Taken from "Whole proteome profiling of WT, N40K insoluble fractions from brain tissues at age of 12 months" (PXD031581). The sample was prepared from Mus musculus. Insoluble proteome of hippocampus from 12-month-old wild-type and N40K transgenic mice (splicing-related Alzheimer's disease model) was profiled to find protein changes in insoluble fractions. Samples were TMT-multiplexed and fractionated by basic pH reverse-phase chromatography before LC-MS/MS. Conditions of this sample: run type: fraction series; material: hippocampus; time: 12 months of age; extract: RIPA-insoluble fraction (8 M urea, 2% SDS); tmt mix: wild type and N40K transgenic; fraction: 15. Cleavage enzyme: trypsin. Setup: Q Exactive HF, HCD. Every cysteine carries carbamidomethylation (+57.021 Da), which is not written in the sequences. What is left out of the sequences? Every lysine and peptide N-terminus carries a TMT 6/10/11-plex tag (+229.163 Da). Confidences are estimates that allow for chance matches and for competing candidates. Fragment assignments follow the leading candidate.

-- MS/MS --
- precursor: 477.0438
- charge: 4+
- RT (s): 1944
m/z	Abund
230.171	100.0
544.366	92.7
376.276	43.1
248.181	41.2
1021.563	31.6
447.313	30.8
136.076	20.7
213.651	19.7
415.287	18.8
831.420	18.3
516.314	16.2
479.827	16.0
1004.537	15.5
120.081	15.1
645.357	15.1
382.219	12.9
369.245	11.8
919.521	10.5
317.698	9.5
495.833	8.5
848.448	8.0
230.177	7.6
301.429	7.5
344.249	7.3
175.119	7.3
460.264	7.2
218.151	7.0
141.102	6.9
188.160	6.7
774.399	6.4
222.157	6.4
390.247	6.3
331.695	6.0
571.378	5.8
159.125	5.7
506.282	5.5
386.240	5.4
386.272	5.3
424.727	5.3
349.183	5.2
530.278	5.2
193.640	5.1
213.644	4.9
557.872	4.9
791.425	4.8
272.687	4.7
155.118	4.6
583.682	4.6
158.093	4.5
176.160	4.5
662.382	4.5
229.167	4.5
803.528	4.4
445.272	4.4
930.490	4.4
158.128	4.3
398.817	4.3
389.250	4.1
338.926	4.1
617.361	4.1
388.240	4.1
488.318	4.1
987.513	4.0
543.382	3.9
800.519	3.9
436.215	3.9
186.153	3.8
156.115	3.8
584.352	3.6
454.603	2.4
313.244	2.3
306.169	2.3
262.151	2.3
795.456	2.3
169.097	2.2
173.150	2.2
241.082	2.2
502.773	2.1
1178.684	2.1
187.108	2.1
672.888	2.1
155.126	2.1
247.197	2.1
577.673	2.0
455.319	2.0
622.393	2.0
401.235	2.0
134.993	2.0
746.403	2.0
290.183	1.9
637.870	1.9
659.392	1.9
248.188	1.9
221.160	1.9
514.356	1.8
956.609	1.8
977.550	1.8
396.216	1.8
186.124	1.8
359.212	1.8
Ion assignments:
* 376.276 = y(1)
* 447.313 = y(2)
* 544.366 = y(3)
* 272.687 = y(3)^2+
* 479.827 = y(5)^2+
* 557.872 = y(7)^2+
* 622.393 = y(8)^2+
* 386.272 = b(1)
* 193.640 = b(1)^2+
* 662.382 = b(3)
* 331.695 = b(3)^2+
* 791.425 = b(4)
* 396.216 = b(4)^2+
* 848.448 = b(5)
* 424.727 = b(5)^2+
* 1004.537 = b(7)
* 502.773 = b(7)^2+
* 454.603 = b(8)^3+
* 516.314 = b(2)-NH3
* 645.357 = b(3)-NH3
* 774.399 = b(4)-NH3
* 831.420 = b(5)-NH3
* 930.490 = b(6)-NH3
* 987.513 = b(7)-NH3
* 672.888 = b(8)-NH3^2+
* 514.356 = internal VGK
* 571.378 = internal GVGK
* 120.081 = immonium F
* 230.171 = cleaved tag
Suggested sequence: RFEEGVGKPAK
Confidence in the match: high, 99%
Other possibilities: none found
PTMs: only the fixed ones
Formula: C78[13C]12H148N19[15N]3O22
Intensity explained: 51%
Bond coverage: 9 of 10
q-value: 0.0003
Source protein: Exocyst complex component 8 (Exoc8, Q6PGF7)
Residues: 683-693
Organism: Mus musculus
Residues whose order the peaks leave open: F2-E3